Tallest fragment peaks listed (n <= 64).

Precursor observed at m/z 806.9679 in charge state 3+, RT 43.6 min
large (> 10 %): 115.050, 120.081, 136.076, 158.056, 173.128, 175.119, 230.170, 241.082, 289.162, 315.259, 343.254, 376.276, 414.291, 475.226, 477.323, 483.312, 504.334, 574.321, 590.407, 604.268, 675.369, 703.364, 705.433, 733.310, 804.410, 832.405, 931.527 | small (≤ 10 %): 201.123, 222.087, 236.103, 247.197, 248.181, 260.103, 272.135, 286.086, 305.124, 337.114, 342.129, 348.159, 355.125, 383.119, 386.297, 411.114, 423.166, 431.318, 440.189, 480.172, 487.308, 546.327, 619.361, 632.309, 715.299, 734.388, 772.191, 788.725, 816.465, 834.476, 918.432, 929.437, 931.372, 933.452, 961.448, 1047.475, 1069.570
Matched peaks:
ion	m/z
immonium F	120.081
y1	175.119
intact tag	230.170
y3-NH3	272.135
y3	289.162
a1	315.259
b1	343.254
a2	386.297
b2	414.291
y8-NH3(2+)	423.166
y5	475.226
a3	546.327
b3	574.321
y6	604.268
a4	675.369
b4	703.364
y7-H2O	715.299
y7	733.310
a5	804.410
b5	832.405
y9-H3PO4	931.372
a6	933.452
b6	961.448
Top candidate: [+229.1629]-IAC[+57.0215]EEEFS[+79.9663]DS[+79.9663]EEEGEGGR
Match confidence: 0.99
PTMs: a TMT 6/10/11-plex tag on the N-terminus, carbamidomethylation on C3, phosphorylation on S8 and phosphorylation on S10 | Chemical formula: C88[13C]4H142N23[15N]O46P2S | Mass error: +0.3 ppm | Backbone bonds with an ion: 11 of 17 | Protein: Histone deacetylase 1 (HDAC1, Q13547) | Species: Homo sapiens | Precursor neutral mass: 2417.882 Da | Order not shown by the fragments: F7-E11, G14-E15

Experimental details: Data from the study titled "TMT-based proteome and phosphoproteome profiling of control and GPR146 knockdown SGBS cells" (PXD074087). Source organism: Homo sapiens. Sample details: strain: SGBS; material: preadipocyte cells; extract: TiO2-enriched phosphopeptides; multiplexed conditions: control and GPR146 knockdown, 3 replicates each. The proteins were cleaved with trypsin. Instrument: Orbitrap Fusion Lumos, HCD.